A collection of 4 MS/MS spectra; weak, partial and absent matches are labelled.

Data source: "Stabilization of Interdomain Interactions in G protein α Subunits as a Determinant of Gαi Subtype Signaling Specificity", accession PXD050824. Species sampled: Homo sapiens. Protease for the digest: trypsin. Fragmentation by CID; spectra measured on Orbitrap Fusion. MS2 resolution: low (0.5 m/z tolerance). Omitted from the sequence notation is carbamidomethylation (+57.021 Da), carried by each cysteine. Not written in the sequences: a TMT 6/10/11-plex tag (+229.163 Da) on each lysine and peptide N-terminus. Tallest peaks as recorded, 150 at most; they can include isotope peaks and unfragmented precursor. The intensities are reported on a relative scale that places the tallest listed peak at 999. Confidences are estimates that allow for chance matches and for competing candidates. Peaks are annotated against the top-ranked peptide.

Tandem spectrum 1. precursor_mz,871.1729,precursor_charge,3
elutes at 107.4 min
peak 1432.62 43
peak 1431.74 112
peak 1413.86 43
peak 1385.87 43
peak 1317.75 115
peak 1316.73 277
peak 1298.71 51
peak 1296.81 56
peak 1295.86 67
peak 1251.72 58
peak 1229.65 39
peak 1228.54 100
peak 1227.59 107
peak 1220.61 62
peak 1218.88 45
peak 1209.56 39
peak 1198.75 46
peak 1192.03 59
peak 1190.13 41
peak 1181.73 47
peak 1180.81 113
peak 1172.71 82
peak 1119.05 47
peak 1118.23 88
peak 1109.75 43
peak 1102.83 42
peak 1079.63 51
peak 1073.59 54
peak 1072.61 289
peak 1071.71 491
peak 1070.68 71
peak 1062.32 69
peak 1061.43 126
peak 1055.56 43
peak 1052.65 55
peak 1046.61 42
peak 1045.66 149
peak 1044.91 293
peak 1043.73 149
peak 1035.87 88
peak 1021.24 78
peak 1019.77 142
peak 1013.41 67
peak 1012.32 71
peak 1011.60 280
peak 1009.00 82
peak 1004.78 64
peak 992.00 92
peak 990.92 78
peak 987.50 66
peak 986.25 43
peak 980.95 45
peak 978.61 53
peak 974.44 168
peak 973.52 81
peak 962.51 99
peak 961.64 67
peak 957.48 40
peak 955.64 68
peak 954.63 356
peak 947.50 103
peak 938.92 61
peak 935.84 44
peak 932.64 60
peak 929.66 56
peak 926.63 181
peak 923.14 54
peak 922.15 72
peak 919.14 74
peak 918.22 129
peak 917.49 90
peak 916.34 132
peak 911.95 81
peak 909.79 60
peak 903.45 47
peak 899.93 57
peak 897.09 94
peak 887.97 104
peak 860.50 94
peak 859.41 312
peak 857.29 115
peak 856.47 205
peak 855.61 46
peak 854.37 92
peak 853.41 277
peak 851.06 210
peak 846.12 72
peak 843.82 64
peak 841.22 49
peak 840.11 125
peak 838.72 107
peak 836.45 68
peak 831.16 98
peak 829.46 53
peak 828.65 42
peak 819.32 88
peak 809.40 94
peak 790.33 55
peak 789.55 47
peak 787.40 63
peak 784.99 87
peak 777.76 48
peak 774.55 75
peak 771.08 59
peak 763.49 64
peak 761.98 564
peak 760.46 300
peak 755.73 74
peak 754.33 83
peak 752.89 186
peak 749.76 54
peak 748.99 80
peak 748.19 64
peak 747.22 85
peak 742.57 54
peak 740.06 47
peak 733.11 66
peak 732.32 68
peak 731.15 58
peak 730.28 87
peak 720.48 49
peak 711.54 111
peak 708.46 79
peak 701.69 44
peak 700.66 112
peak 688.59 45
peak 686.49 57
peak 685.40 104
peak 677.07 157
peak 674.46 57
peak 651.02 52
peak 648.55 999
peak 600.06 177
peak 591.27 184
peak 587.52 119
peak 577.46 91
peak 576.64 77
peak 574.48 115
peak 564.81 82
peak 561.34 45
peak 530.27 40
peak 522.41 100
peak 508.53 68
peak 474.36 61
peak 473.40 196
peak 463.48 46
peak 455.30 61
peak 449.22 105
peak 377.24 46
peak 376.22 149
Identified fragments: [(376.22, "y1 +K"), (473.40, "y2 +P"), (574.48, "y3 +T"), (760.46, "y5 +GE"), (974.44, "y7 +TL"), (1071.71, "y8 +P"), (1172.71, "y9 +T"), (1316.73, "y11 +GS"), (1431.74, "y12 +N[+0.9840]"), (784.99, "y13++ +H"), (587.52, "b1 +K"), (700.66, "b2 +I"), (1043.73, "b5 +PVF"), (522.41, "b5++"), (1180.81, "b6 +H"), (1295.86, "b7 +N[+0.9840]"), (648.55, "b7++"), (677.07, "b8++ +G"), (926.63, "b13++"), (954.63, "b14++ +G"), (1019.77, "b15++ +E"), (685.40, "y4-H2O"), (856.47, "y6-NH3"), (711.54, "b9-H2O++"), (761.98, "b10-H2O++"), (377.24, "y1 M+1"), (474.36, "y2 M+1"), (701.69, "b2 M+1"), (857.29, "y6-NH3 M+1"), (1072.61, "y8 M+1"), (1181.73, "b6 M+1"), (1296.81, "b7 M+1"), (1317.75, "y11 M+1"), (1432.62, "y12 M+1")]
Candidate: KIPVFHN[+0.9840]GSTPTLGETPK
Reliability: high
Bond coverage: 14 of 17
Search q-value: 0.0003
Protein match: Sodium bicarbonate cotransporter 3 (SLC4A7, Q9Y6M7)
Order taken from the database: P3-F5, T12-L13

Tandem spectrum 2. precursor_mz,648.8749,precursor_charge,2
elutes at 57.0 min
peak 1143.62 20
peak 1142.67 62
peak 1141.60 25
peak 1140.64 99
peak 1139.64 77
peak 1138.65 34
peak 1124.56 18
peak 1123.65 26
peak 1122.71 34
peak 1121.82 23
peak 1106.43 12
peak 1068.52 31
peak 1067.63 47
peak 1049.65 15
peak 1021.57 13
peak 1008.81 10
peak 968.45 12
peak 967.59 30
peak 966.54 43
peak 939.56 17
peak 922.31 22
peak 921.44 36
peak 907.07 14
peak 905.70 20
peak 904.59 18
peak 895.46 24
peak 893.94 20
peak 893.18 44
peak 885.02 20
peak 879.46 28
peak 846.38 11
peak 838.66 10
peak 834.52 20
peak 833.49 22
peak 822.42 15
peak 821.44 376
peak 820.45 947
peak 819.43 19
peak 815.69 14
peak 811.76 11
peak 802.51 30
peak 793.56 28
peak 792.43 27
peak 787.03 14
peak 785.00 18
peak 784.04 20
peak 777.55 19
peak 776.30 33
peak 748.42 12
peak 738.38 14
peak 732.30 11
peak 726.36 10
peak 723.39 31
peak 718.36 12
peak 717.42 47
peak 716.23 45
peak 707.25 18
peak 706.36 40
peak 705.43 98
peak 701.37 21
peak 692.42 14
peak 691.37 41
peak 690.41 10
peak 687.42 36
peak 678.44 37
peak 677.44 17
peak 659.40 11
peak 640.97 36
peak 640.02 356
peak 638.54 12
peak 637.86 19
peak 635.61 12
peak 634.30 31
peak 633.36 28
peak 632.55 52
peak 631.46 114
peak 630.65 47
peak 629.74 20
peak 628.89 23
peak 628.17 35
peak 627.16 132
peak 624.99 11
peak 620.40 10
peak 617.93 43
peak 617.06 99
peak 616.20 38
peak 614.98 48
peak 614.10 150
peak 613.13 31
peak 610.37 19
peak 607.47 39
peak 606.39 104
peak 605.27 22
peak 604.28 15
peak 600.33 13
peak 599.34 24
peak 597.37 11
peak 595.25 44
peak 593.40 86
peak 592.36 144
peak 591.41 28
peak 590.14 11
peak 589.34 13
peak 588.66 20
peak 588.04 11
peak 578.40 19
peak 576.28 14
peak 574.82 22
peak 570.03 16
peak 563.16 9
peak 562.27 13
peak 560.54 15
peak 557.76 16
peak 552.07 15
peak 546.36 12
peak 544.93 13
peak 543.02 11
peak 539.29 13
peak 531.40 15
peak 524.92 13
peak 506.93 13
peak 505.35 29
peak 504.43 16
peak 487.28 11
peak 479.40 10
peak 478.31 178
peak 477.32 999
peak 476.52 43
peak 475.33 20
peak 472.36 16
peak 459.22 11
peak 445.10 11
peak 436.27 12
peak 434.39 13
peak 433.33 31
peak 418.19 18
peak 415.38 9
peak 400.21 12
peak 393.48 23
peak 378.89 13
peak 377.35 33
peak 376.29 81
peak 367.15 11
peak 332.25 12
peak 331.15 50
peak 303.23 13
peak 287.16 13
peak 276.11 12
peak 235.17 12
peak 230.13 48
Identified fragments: [(376.29, "y1 +K"), (592.36, "y3 +N[+0.9840]T"), (691.37, "y4 +V"), (879.46, "y6 +ST"), (966.54, "y7 +S"), (331.15, "b1 +T"), (505.35, "b3 +SS"), (606.39, "b4 +T"), (705.43, "b5 +V"), (820.45, "b6 +N[+0.9840]"), (921.44, "b7 +T"), (687.42, "b5-H2O"), (802.51, "b6-H2O"), (477.32, "y2 or a3"), (640.02, "parent-H2O++"), (607.47, "b4 M+1"), (692.42, "y4 M+1"), (706.36, "b5 M+1"), (821.44, "b6 M+1"), (922.31, "b7 M+1"), (967.59, "y7 M+1")]
Candidate: TSSTVN[+0.9840]TK
Reliability: high
Bond coverage: 7 of 7
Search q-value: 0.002
Protein match: Sodium bicarbonate cotransporter 3 (SLC4A7, Q9Y6M7)
Order taken from the database: none

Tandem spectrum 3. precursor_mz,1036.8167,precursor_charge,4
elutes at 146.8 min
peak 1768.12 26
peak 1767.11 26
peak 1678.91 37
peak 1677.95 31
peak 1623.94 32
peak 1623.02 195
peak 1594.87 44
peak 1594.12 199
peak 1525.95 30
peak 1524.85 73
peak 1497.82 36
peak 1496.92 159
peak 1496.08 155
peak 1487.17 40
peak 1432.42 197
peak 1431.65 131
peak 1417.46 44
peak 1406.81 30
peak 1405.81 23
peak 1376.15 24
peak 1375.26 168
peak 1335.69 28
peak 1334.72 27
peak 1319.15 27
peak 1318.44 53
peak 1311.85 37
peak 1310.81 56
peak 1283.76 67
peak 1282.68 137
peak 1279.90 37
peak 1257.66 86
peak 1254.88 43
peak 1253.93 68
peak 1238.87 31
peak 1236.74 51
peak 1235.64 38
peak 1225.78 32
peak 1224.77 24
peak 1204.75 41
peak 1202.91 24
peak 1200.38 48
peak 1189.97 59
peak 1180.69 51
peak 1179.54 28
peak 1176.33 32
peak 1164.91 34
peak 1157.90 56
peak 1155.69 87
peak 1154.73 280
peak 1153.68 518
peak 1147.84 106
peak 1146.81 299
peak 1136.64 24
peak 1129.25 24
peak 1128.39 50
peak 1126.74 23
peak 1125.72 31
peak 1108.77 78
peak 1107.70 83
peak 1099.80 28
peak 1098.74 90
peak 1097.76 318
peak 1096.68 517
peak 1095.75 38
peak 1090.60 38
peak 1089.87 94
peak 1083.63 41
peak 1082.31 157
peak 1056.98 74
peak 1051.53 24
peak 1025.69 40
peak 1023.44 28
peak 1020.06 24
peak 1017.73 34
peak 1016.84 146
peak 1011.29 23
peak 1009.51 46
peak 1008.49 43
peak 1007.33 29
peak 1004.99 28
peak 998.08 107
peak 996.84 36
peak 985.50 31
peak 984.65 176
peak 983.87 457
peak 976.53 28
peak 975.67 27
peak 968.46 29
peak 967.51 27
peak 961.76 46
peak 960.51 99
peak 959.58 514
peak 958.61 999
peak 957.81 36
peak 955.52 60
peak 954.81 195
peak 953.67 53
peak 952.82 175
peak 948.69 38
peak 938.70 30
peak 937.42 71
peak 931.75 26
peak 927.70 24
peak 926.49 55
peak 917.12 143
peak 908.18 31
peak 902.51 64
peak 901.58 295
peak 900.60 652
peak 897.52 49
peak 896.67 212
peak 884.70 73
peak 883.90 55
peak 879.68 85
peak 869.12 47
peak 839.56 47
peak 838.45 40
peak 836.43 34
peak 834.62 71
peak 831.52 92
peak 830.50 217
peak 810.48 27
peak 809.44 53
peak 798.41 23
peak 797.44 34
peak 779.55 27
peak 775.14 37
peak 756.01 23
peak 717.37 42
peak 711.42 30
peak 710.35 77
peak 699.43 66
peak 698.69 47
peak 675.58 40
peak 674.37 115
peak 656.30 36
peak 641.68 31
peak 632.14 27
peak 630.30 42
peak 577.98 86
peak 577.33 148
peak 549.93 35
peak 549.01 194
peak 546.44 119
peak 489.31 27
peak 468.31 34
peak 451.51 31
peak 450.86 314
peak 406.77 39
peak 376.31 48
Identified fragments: [(376.31, "y1 +K"), (546.44, "y3 +GL"), (674.37, "y5 +GA"), (900.60, "y7 +PE"), (450.86, "y7++"), (1096.68, "y9 +PV"), (549.01, "y9++"), (1153.68, "y10 +G"), (1282.68, "y11 +E"), (1089.87, "y19++"), (1496.92, "y27++"), (1594.12, "y29++ +PP"), (630.30, "b4"), (717.37, "b5 +S"), (830.50, "b6 +I"), (958.61, "b7 +Q"), (1310.81, "b11"), (1375.26, "b24++"), (1431.65, "b25++ +L"), (1623.02, "b29++"), (1136.64, "y10-NH3"), (699.43, "b5-H2O"), (831.52, "b6 M+1"), (901.58, "y7 M+1"), (959.58, "b7 M+1"), (1154.73, "y10 M+1"), (1283.76, "y11 M+1"), (1311.85, "b11 M+1")]
Candidate: ATDLSIQPPSADLEVQ[+0.9840]AVQVDVELLEGPVPEGAGLK
Reliability: low
Could also be: ATDLSIQ[+0.9840]PPSADLEVQAVQVDVELLEGPVPEGAGLK, very low; ATDLSIQPPSADLEVQAVQ[+0.9840]VDVELLEGPVPEGAGLK, very low
The doubt is over which residue is modified.
Protein match: Protein AHNAK2 (AHNAK2, Q8IVF2)

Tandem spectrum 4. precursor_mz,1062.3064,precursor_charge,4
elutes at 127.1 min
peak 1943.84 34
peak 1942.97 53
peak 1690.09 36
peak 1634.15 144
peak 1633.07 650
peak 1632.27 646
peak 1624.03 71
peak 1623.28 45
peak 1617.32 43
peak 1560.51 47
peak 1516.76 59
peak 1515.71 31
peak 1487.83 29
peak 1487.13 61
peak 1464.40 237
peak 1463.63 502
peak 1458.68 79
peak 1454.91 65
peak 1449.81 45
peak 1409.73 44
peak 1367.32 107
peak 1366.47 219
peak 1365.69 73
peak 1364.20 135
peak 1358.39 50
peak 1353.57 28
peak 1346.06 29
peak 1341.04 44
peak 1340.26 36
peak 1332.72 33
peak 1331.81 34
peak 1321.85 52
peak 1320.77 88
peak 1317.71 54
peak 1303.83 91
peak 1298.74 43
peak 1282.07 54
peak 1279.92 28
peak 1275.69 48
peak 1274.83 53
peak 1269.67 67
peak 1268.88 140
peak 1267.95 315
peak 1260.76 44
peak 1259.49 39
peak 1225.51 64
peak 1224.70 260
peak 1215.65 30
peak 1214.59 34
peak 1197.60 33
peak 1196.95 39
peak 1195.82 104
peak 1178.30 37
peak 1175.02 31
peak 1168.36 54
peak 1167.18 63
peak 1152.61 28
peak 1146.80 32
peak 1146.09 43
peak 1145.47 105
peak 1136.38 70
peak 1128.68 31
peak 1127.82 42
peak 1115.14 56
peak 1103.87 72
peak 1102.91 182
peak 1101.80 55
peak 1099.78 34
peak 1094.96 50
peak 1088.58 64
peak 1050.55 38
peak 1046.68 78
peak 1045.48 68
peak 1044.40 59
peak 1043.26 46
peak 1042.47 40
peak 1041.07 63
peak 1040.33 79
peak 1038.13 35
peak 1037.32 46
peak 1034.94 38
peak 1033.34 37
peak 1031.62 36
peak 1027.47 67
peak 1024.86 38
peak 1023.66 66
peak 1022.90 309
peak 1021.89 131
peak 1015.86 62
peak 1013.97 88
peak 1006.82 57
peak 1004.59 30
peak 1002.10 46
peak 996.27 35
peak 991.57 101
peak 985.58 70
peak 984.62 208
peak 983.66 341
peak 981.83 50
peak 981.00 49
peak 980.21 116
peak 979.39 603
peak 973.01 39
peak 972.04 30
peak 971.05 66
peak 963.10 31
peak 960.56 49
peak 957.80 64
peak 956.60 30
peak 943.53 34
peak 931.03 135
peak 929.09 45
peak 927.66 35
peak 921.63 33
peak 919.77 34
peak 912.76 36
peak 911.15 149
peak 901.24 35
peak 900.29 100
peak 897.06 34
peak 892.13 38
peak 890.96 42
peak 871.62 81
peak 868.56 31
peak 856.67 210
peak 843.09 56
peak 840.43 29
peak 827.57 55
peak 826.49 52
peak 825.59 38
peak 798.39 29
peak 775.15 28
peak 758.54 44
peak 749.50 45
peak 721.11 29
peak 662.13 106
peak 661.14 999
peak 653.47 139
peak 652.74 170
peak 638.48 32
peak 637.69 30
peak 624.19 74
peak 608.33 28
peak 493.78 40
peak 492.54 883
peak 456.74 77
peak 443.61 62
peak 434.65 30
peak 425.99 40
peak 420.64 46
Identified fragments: [(871.62, "y8"), (1320.77, "y12"), (1449.81, "y13 +E"), (931.03, "y17++"), (979.39, "y18++ +P"), (1022.90, "y19++ +S"), (1102.91, "y20++ +C"), (1267.95, "y24++"), (911.15, "y26+++ +PV"), (991.57, "y29+++ +GPS"), (1632.27, "y32++ +GSF"), (653.47, "b4"), (868.56, "b6 +SQ"), (983.66, "b7 +N[+0.9840]"), (492.54, "b7++"), (1274.83, "b10 +GSF"), (1331.81, "b11 +G"), (1515.71, "b13 +PS"), (856.67, "b15++ +PV"), (900.29, "b16++ +S"), (1021.89, "b19++ +GGE"), (1145.47, "b21++ +CS"), (1463.63, "b27++"), (661.14, "y12++ or y6"), (1013.97, "y19-H2O++ or y19-NH3++"), (1195.82, "y22++ or b33+++"), (1303.83, "y12-NH3 or a11"), (984.62, "b7 M+1"), (1275.69, "b10 M+1"), (1321.85, "y12 M+1"), (1332.72, "b11 M+1")]
Candidate: RGPLSQN[+0.9840]GSFGPSPVSGGECSPPLTVEPPVRPLSATLNR as its M+1 isotope
Reliability: fairly high
Bond coverage: 15 of 38
Protein match: Transport and Golgi organization protein 1 homolog (MIA3, Q5JRA6)
Order taken from the database: R1-L4, S5-Q6, G8-F10, P12-S13, P14-V15, G17-E19, P23-V26, P28-R31, P32-R39